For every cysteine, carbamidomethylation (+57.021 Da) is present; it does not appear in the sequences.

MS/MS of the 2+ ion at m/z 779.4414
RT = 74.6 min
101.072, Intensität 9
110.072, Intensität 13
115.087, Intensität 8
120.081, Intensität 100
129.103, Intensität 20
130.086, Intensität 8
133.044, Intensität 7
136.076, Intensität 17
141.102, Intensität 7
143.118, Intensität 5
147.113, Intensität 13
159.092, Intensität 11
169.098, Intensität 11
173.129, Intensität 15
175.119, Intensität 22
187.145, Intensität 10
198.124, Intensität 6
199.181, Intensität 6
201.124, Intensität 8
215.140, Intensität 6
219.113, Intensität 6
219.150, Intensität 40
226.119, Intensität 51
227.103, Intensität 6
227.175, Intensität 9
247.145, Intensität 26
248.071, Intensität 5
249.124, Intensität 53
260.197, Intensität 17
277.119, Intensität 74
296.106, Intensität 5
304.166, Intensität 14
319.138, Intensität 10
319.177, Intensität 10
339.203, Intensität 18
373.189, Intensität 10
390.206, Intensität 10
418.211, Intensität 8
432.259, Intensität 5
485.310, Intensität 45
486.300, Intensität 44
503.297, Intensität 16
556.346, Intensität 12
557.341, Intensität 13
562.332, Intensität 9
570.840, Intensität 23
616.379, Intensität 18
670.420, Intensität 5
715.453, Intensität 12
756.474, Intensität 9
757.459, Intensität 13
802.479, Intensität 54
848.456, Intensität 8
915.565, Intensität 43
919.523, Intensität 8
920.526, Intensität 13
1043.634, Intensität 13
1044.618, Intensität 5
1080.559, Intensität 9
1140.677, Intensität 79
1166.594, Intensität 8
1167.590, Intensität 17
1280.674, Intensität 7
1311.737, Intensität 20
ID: VFGNPQLSVIALGSR
Match confidence: high, 99%
Explained intensity: 52%
Bonds covered: 12 of 14
Source protein: Sphingosine-1-phosphate lyase 1 (SGPL1, O95470)
Location: 442-456
Precursor neutral mass: 1556.868 Da
Order not fixed by the main ion series: V1-F2, G13-S14
Fragment matches: 101.072 -> imm(Q), 120.081 -> imm(F), 173.129 -> int LS-CO, 175.119 -> y1, 198.124 -> int PQ-CO, 201.124 -> int LS, 219.150 -> a2, 226.119 -> int PQ, 247.145 -> b2, 304.166 -> b3, 319.177 -> y3, 339.203 -> int PQL, 418.211 -> b4, 432.259 -> y4, 503.297 -> y5, 562.332 -> y11-NH3++, 570.840 -> y11++, 616.379 -> y6, 715.453 -> y7, 802.479 -> y8, 915.565 -> y9, 1043.634 -> y10, 1140.677 -> y11, 1311.737 -> y13

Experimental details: Species: Homo sapiens. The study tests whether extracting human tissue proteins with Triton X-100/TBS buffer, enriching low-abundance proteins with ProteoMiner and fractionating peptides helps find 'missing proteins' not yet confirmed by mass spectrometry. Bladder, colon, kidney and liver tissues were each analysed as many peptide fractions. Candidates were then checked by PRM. MS/MS fragmentation: HCD.